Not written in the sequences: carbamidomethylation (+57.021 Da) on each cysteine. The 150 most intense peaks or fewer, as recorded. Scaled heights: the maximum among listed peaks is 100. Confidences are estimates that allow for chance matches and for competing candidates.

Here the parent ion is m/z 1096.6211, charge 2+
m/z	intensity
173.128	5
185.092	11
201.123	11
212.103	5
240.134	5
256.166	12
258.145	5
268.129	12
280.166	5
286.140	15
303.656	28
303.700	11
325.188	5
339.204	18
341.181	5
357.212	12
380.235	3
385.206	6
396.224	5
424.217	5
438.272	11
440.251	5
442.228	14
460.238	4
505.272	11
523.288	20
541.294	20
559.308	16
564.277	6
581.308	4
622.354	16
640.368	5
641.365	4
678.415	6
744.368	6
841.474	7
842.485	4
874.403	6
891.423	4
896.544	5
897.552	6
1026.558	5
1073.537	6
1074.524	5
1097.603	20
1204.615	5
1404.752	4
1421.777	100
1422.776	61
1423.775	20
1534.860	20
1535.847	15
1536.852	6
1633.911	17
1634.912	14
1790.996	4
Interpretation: TTTVGVVIPNIANAYFSILAK (90%)
Modifications: none | Formula: C102H166N24O29 | Monoisotopic mass: 2191.2253 Da | Explained intensity: 63% | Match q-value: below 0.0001 | Species: Streptococcus mutans | Neutral mass: 2191.228 Da | Residues the ladder does not order: T1-G5, P9-A12, N13-A14, F16-K21
Identified fragments: 185.09 b2-H2O | 201.12 y2-NH3 | 212.10 int PN | 240.13 int TVG-H2O | 256.17 int VGV | 258.15 int TVG | 286.14 b3-H2O | 325.19 int IPN | 357.21 int TVGV | 385.21 b4-H2O | 396.22 int PNIA | 438.27 int IPNI | 442.23 b5-H2O | 460.24 b5 | 541.29 b6-H2O | 559.31 b6 | 640.37 b7-H2O | 678.42 y6 | 841.47 y7 | 842.49 y7 13C | 1026.56 y9 | 1404.75 y13-NH3 | 1421.78 y13 | 1422.78 y13 13C | 1423.78 y13 13C2 | 1534.86 y14 | 1633.91 y15 | 1634.91 y15 13C

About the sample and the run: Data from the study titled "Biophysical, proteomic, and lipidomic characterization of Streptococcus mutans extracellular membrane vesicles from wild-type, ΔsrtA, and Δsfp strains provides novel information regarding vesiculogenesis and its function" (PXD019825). Organism: Streptococcus mutans serotype C. Bligh and Dyer protein extraction, trypsin/Lys-C digestion, nanoLC on C18 with a 260 min gradient, Q Exactive HF Orbitrap, label-free, data-dependent acquisition. Conditions of this sample: material: cytoplasmic membrane; medium: Terleckyj defined medium; genotype: wild type. The enzyme used for digestion was trypsin. MS/MS acquired on Q Exactive HF.